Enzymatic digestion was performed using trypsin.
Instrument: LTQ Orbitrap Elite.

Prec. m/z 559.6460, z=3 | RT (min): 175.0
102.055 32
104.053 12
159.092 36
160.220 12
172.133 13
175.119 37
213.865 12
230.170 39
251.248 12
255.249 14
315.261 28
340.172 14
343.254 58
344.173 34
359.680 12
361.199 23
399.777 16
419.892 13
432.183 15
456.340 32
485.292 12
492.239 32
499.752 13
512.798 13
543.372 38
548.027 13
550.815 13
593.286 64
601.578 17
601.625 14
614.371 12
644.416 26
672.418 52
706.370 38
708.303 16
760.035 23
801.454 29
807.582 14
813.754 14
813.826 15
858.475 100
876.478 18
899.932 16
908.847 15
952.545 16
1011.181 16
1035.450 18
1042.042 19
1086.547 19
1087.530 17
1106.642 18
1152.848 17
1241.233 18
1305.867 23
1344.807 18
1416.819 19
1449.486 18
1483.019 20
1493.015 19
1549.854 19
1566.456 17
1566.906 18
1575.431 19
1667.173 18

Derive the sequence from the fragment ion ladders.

Precursor: m/z 559.6460; charge: 3+; neutral mass: 1675.916 Da.

In the y series, reading runs from the C-terminus and begins at water plus a proton (19.018):
y1 175.119: +156.101 = R
y2 361.199: +186.080 = W
y3 492.239: +131.040 = M
y4 593.286: +101.047 = T
y5 706.370: +113.084 = L/I
y7 876.478: +170.108 = a gap consistent with A + V, or G + L/I
From the final y ion to the full peptide (MH+): 800.45 = a gap (residues unknown)

The b series goes from the N-terminus, and its starting value is a proton (1.007):
b1 343.254: +342.247 = L/I with the terminal +229.16
b2 456.340: +113.086 = L/I
b3 543.372: +87.032 = S
b4 672.418: +129.046 = E
b5 801.454: +129.036 = E
b6 858.475: +57.021 = G

The complement of y 706.370 lies 113.09 from b 858.475: L/I

The matching peptide is (tmt)-IISEEGILTMWR; 1675.917 Da is its calculated mass. The mass differences alone cannot distinguish L from I.

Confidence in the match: 0.99
What each peak is: 102.055 = imm. E; 104.053 = imm. M; 159.092 = imm. W; 175.119 = y1; 230.170 = whole tag; 315.261 = a1; 343.254 = b1; 344.173 = y2-NH3; 361.199 = y2; 456.340 = b2; 492.239 = y3; 543.372 = b3; 593.286 = y4; 644.416 = a4; 672.418 = b4; 706.370 = y5; 801.454 = b5; 858.475 = b6; 876.478 = y7